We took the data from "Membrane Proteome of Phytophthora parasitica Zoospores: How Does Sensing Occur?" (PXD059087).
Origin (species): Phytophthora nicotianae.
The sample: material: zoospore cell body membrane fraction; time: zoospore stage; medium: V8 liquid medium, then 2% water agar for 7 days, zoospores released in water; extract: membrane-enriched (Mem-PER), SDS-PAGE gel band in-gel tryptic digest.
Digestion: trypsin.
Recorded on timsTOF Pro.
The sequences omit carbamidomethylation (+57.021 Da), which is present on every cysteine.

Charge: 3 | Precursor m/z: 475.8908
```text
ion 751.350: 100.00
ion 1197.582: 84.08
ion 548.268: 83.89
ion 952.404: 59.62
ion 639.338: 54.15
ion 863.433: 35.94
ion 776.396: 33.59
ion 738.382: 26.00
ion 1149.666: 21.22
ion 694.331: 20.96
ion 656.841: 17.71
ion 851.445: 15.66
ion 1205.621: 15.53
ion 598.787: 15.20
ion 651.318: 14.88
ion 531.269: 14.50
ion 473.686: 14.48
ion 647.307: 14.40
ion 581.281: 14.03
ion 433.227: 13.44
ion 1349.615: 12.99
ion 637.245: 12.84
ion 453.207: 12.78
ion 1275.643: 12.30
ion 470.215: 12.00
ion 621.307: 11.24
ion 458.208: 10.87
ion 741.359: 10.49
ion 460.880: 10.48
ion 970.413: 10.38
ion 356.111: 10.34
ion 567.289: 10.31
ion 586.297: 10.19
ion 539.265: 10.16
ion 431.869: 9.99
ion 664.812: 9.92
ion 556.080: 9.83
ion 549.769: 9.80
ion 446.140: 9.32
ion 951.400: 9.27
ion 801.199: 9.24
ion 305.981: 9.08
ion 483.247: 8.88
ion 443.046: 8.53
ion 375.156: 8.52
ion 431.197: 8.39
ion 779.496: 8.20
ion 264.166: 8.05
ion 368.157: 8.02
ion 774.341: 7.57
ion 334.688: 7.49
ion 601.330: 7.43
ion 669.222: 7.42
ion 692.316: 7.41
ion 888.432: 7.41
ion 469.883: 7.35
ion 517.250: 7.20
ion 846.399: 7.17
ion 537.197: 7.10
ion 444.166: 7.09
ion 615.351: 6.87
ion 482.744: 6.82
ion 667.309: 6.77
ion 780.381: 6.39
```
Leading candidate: GGDTMTSHYSTLR
How sure: firm, 99%
Molecular formula: C58H92N18O22S
Theoretical neutral mass: 1424.6354 Da
Cleavages seen: 6 of 12
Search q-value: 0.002
Measured neutral mass: 1424.651 Da
Residues the ladder does not order: G1-D3, Y9-R13
Peak identities:
p-H2O³⁺: 469.883
p-NH3³⁺: 470.215
y8²⁺: 482.744
y9-H2O²⁺: 539.265
y9²⁺: 548.268
y10²⁺: 598.787
y5: 639.338
y11-H2O²⁺: 647.307
y6: 776.396
y7-NH3: 846.399
y7: 863.433